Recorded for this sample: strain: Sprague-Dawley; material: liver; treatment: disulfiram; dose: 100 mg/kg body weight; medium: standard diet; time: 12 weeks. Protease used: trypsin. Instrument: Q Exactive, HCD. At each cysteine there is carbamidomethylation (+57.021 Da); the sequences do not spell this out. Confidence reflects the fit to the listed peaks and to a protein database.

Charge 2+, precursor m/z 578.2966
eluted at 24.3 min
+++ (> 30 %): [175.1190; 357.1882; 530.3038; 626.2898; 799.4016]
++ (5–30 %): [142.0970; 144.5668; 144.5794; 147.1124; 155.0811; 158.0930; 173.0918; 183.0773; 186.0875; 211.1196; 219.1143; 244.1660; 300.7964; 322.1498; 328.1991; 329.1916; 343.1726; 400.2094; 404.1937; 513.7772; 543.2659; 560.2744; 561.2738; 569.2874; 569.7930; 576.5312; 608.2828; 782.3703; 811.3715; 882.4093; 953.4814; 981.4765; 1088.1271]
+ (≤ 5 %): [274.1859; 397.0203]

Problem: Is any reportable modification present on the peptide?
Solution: Yes, report deamidation on N6.

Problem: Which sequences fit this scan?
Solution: EARPGN(+0.98)GQAVR
Posterior probability: 99%

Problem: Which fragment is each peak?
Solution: 175.1190 y1, 799.4016 y8, 530.3038 y5, 626.2898 b6, 357.1882 b3, 158.0930 y1-NH3, 513.7772 y10++, 981.4765 b10, 953.4814 a10, 343.1726 y7-NH3++, 882.4093 b9, 183.0773 b2-H2O, 186.0875 internal GQ, 569.7930 precursor-H2O++ isotope, 569.2874 precursor-H2O++, 811.3715 b8, 400.2094 y8++, 173.0918 a2, 328.1991 y3-NH3, 329.1916 a3, 608.2828 b6-H2O, 155.0811 internal PG, 782.3703 y8-NH3, 274.1859 y2

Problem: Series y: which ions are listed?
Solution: y1, y2, y5, y8 and y10.

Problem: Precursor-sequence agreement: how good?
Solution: -0.5 ppm, based on a calculated m/z of 578.2969.

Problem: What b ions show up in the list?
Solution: b3, b6, b8, b9 and b10.